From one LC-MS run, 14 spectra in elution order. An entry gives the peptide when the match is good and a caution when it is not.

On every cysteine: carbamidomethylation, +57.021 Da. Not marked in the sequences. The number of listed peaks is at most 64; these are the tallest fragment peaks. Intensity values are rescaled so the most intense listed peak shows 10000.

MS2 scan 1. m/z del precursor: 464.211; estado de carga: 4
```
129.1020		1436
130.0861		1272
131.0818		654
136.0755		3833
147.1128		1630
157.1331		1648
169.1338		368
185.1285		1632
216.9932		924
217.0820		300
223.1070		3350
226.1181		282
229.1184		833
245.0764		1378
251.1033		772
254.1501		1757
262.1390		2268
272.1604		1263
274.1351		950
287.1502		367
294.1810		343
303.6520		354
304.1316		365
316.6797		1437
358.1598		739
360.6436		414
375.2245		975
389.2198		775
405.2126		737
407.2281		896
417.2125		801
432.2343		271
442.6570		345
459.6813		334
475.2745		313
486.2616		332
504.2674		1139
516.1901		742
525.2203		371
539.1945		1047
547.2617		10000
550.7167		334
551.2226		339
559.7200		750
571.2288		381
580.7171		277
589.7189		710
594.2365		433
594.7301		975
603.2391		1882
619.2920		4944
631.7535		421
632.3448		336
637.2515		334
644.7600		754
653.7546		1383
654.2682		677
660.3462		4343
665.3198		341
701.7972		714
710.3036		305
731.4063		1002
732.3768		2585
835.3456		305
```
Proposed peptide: LASYLTSAESQENQFK + a calcium ion in place of two protons (+37.947 Da) (site open)
Reliability: strong, 90%
Ions assigned: y1-H2O = 129.1020 | y1-NH3 = 130.0861 | imm. Y = 136.0755 | y1 = 147.1128 | a2 = 157.1331 | b2 = 185.1285 | b3-H2O = 254.1501 | b3 = 272.1604 | y2 = 294.1810 | y3-NH3 = 405.2126 | b4-H2O = 417.2125 | y9-H2O 2+ = 550.7167 | y9-NH3 2+ = 551.2226 | y9 2+ = 559.7200 | y10-H2O 2+ = 594.2365 | y10-NH3 2+ = 594.7301 | y10 2+ = 603.2391 | y11-H2O 2+ = 644.7600 | y11 2+ = 653.7546 | y5 = 665.3198 | y12-NH3 2+ = 701.7972 | y12 2+ = 710.3036 | y14 2+ = 835.3456

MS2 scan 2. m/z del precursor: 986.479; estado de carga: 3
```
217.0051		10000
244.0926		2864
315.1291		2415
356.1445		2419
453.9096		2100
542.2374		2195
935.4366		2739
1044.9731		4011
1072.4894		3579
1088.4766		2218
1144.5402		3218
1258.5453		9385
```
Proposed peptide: LAINEAGISPEEVNYVN(deam)AHGTSTQANEK
Reliability: weak, 50%
Also possible: LAINEAGISPEEVN(deam)YVNAHGTSTQANEK [very weak, 5%]
The peaks do not settle the modification site.
Ions assigned (best match): internal-NEA = 315.1291 | y9 = 935.4366 | y19 2+ = 1044.9731 | y10 = 1072.4894 | y20 2+ = 1088.4766 | y12 = 1258.5453

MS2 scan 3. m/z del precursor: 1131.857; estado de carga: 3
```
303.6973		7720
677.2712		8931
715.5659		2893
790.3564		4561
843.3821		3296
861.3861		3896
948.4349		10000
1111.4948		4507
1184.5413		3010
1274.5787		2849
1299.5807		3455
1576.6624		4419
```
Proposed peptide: KYSTAEYNNLDIYQINSTYYSALGDDDQK as its M+1 isotope
Reliability: strong, 90%
Mods: none
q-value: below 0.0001
Ions assigned: y6 = 677.2712 | y7 = 790.3564 | b7 = 843.3821 | y8 = 861.3861 | y9 = 948.4349 | y10 = 1111.4948 | b10 = 1184.5413 | y11 = 1274.5787 | b11 = 1299.5807 | y14 = 1576.6624

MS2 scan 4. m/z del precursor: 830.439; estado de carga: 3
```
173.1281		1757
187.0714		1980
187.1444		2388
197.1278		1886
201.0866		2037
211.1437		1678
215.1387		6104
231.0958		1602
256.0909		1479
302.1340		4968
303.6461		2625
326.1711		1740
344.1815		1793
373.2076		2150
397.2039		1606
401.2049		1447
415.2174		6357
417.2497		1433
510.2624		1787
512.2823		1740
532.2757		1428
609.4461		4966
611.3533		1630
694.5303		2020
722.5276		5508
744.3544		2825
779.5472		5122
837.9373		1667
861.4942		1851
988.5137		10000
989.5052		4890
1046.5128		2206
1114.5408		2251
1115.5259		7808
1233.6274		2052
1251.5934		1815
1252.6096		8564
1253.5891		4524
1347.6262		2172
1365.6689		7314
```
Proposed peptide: LTEAVPGFPIVLHGGSGIPDDQ(deam)IR
Reliability: strong, 85%
Mods: deamidation on Q22
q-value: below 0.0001
Ions assigned: a2 = 187.1444 | b2-H2O = 197.1278 | internal-EA = 201.0866 | internal-PI = 211.1437 | b2 = 215.1387 | internal-TE = 231.0958 | internal-TEA = 302.1340 | b3-H2O = 326.1711 | b3 = 344.1815 | b4-H2O = 397.2039 | internal-TEAV = 401.2049 | b4 = 415.2174 | y3 = 417.2497 | internal-PGFPI = 512.2823 | y4 = 532.2757 | internal-PGFPIV = 611.3533 | y6 = 744.3544 | y16 2+ = 837.9373 | y19 2+ = 988.5137 | y11 = 1115.5259 | y12 = 1252.6096 | y13 = 1365.6689

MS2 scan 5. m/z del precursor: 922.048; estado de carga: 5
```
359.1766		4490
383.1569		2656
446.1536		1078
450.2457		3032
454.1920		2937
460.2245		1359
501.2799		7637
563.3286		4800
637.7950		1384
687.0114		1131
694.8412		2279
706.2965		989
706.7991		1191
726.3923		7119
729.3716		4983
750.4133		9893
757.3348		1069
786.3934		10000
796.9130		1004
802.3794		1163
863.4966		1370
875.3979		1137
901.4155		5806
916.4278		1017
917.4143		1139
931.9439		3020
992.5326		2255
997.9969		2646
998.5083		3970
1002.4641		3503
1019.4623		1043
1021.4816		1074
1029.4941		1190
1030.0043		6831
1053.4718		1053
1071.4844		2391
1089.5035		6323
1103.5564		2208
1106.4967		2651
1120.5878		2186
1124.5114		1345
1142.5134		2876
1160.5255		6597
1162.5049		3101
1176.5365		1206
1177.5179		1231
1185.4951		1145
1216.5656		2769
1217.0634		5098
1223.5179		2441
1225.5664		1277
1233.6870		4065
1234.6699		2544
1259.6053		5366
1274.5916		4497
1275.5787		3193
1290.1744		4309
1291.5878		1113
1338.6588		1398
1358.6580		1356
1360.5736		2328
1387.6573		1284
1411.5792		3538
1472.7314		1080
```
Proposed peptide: HVNVIYPDASEIKEDYINDTDIPVLYLLHGM(ox)GGNENSWQK as its M+3 isotope
Reliability: moderate, 80%
Also possible: HVNVIYPDASEIKEDYIN(deam)DTDIPVLYLLHGM(ox)GGNENSWQK as its M+2 isotope [very weak, 10%]
Deamidation and a 13C precursor both add about 1 Da.
Ions assigned (best match): internal-NDTD = 446.1536 | b4 = 450.2457 | y12 3+ = 454.1920 | b5 = 563.3286 | y18 3+ = 687.0114 | b6 = 726.3923 | y15 2+ = 875.3979 | y16 2+ = 931.9439 | y9 = 1019.4623 | y18-NH3 2+ = 1021.4816 | y18 2+ = 1030.0043 | b21 2+ = 1216.5656 | b21 2+ M+1 = 1217.0634 | y11 = 1223.5179 | b11 = 1225.5664 | b12 = 1338.6588 | y12 = 1360.5736

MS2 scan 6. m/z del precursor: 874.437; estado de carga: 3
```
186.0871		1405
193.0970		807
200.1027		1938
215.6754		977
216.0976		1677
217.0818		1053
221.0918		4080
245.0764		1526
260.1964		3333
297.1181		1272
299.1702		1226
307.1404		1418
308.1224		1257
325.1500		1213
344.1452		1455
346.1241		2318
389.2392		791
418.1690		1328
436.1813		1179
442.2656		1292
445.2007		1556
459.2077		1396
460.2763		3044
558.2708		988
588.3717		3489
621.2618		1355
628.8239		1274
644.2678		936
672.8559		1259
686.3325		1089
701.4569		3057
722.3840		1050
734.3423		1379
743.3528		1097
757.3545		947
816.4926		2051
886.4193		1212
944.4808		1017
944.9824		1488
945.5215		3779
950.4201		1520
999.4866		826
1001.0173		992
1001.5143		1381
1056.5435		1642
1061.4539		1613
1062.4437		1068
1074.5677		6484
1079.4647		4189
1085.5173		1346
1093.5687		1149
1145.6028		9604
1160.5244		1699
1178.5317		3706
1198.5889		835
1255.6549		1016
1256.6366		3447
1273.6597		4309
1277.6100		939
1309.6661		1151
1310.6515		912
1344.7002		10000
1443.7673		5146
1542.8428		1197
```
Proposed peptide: SGHLDIHKAHTFVVDEADMTLDLG
Reliability: weak, 40%
Ions assigned: b12 2+ = 672.8559 | b13 2+ = 722.3840 | y19 2+ = 1056.5435 | y10-H2O = 1061.4539 | y10 = 1079.4647 | y11-H2O = 1160.5244 | y11 = 1178.5317 | b23 2+ = 1273.6597 | y12 = 1277.6100 | b12 = 1344.7002 | b13 = 1443.7673 | b14 = 1542.8428

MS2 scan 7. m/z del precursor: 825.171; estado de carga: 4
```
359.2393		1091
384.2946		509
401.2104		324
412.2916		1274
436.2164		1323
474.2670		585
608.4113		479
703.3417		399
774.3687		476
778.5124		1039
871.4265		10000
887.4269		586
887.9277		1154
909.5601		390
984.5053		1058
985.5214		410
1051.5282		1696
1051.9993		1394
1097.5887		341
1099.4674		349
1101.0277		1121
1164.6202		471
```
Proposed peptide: KLGIPVVAMVDTNADPDDIDVIIPANDDAIR, carrying a sodium ion in place of a proton (+21.982 Da) at an undetermined site
Reliability: weak, 40%
Ions assigned: y3 = 359.2393 | a4 = 384.2946 | b4 = 412.2916 | y8 2+ = 436.2164 | y4 = 474.2670 | b6 = 608.4113 | y6 = 703.3417 | y7 = 774.3687 | b8 = 778.5124 | y8 = 871.4265 | y16 2+ = 887.4269 | y16 2+ M+1 = 887.9277 | b9 = 909.5601 | y9 = 984.5053 | b20 2+ = 1051.5282 | y10 = 1097.5887 | b21 2+ = 1101.0277

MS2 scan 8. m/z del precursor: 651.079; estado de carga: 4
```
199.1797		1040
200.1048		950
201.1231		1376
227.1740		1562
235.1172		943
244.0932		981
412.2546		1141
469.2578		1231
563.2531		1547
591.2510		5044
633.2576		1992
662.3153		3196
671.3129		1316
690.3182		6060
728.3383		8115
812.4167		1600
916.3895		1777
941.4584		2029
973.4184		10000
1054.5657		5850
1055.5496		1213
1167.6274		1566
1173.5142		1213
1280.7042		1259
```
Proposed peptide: DRN(deam)GFVM(ox)GEGAAVLILESLEHAQK
Reliability: strong, 90%
Mods: deamidation on N3 and oxidation on M7
Ions assigned: internal-GEG = 244.0932 | a5 = 563.2531 | b5 = 591.2510 | b6 = 690.3182 | y7 = 812.4167 | y8 = 941.4584 | y9 = 1054.5657 | y10 = 1167.6274 | y11 = 1280.7042

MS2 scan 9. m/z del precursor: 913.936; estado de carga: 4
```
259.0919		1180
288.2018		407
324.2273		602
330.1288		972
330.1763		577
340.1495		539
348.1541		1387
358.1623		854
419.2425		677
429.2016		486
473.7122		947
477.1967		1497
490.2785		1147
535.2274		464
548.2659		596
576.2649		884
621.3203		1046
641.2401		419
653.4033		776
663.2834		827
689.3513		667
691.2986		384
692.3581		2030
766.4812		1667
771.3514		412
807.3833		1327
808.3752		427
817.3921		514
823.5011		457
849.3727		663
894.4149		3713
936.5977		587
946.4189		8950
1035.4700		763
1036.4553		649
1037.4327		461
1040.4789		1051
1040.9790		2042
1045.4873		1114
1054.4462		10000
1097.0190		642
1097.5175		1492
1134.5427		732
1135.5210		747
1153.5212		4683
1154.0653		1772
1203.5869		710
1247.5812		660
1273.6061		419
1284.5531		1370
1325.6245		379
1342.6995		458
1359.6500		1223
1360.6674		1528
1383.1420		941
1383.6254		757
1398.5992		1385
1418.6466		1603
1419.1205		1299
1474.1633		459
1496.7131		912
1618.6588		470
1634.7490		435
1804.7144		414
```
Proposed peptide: FAEEVLQADDEVLISVMEHHSNIVPWQEACR as its M+1 isotope
Reliability: very weak, 20%
Also possible: FAEEVLQADDEVLISVMEHHSN(deam)IVPWQEACR [very weak, 20%]
Deamidation and a 13C precursor both add about 1 Da.
Ions assigned (best match): internal-AEE = 330.1288 | internal-EEV-H2O = 340.1495 | b3 = 348.1541 | internal-EEV = 358.1623 | y7 2+ = 473.7122 | b4 = 477.1967 | y4 = 535.2274 | b5 = 576.2649 | y5 = 663.2834 | b6 = 689.3513 | y13-H2O 2+ = 808.3752 | y13 2+ = 817.3921 | y6 = 849.3727 | y7 = 946.4189 | y17 2+ = 1040.4789 | y17 2+ M+1 = 1040.9790 | y8 = 1045.4873 | y18 2+ = 1097.0190 | y18 2+ M+1 = 1097.5175 | b22 2+ = 1247.5812 | y11 = 1359.6500 | y12 = 1496.7131

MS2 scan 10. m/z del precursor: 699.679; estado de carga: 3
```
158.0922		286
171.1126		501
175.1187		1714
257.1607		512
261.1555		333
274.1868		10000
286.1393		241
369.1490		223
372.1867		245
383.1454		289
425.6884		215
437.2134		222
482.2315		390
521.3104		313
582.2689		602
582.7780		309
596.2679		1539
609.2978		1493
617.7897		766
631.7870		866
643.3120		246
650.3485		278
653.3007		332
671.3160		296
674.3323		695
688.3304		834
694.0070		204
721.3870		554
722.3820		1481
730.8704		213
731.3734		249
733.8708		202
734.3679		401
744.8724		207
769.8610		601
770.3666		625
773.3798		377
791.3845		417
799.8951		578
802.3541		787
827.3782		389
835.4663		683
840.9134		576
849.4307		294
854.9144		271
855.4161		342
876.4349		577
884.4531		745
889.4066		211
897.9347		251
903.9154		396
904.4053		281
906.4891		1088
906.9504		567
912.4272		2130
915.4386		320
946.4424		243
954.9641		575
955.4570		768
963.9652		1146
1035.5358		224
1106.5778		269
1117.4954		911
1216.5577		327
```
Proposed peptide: none found

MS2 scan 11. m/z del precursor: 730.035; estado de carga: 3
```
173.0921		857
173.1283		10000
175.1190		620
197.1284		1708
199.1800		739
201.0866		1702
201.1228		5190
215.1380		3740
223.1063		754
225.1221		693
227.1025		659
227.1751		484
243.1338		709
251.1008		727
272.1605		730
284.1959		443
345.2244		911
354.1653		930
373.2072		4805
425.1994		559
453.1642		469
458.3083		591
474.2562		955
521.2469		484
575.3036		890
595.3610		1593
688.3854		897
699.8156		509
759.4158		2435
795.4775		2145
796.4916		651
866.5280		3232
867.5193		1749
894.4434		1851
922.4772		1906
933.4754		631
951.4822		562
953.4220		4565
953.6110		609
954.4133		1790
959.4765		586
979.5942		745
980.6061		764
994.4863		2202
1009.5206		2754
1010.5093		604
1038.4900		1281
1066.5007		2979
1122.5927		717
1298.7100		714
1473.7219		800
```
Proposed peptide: SLAEGSGLSEIISYALTTPEK plus a sodium ion in place of a proton (+21.982 Da), site not determined
Reliability: strong, 90%
Ions assigned: internal-AE-CO = 173.0921 | a2 = 173.1283 | internal-LT-H2O = 197.1284 | internal-II-CO = 199.1800 | internal-AE = 201.0866 | b2 = 201.1228 | internal-LT = 215.1380 | internal-SY-CO = 223.1063 | internal-PE = 227.1025 | internal-II = 227.1751 | internal-SY = 251.1008 | b3 = 272.1605 | y3 = 373.2072 | y4 = 474.2562 | y5 = 575.3036 | y6 = 688.3854 | y7 = 759.4158 | y17 2+ = 894.4434 | y8 = 922.4772 | b10 = 953.4220 | y19 2+ = 994.4863 | y9 = 1009.5206 | b11 = 1066.5007 | y10 = 1122.5927 | y13 = 1473.7219

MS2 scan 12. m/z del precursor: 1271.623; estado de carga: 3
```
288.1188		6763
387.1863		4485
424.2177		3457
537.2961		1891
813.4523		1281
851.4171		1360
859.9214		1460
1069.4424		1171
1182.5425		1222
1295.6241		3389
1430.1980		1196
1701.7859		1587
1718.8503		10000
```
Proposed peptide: TGEVINWN(deam)GYQLVVAM(ox)MGIPNTNDNHIYLLYNK as its M+1 isotope
Reliability: very weak, 30%
Also possible: TGEVINWNGYQLVVAM(ox)MGIPNTNDNHIYLLYNK as its M+2 isotope [very weak, 10%]; TGEVINWNGYQLVVAMM(ox)GIPNTNDNHIYLLYNK as its M+2 isotope [very weak, 10%]; TGEVIN(deam)WNGYQLVVAM(ox)MGIPNTNDNHIYLLYNK as its M+1 isotope [very weak, 5%]
Ions assigned (best match): b3 = 288.1188 | b4 = 387.1863 | y3 = 424.2177 | y4 = 537.2961 | y6 = 813.4523 | y14-NH3 2+ = 851.4171 | y14 2+ = 859.9214 | y14 = 1718.8503

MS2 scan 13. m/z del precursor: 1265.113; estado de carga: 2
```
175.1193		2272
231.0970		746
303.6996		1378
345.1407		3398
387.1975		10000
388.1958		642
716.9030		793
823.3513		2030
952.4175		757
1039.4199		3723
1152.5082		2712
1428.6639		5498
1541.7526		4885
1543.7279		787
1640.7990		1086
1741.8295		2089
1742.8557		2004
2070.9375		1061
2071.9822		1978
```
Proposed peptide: TENISNQTVIYILSESFSDPDR as its M+1 isotope
Reliability: moderate, 75%
Also possible: TENISN(deam)QTVIYILSESFSDPDR [very weak, 20%]
Deamidation and a 13C precursor both add about 1 Da.
Ions assigned (best match): y1 = 175.1193 | b2 = 231.0970 | b3 = 345.1407 | y3 = 387.1975 | y7 = 823.3513 | y8 = 952.4175 | y9 = 1039.4199 | y10 = 1152.5082 | y12 = 1428.6639 | y13 = 1541.7526 | y14 = 1640.7990

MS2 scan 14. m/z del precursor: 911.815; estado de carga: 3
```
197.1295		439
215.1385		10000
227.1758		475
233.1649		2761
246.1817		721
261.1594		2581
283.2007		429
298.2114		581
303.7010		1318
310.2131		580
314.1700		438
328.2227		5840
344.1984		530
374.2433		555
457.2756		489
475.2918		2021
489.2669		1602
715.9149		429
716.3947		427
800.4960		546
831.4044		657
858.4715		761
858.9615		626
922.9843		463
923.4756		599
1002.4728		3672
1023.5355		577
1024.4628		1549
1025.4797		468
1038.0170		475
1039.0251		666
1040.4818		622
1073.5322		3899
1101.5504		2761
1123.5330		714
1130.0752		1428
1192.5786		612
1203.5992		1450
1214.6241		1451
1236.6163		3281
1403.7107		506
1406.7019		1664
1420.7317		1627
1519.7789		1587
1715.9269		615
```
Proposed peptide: not identified

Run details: This sample is of Streptococcus mutans serotype C origin. Recorded for this sample: material: cytoplasmic membrane; medium: Terleckyj defined medium; genotype: sfp deletion. Digestion enzyme: trypsin. MS used: Q Exactive HF.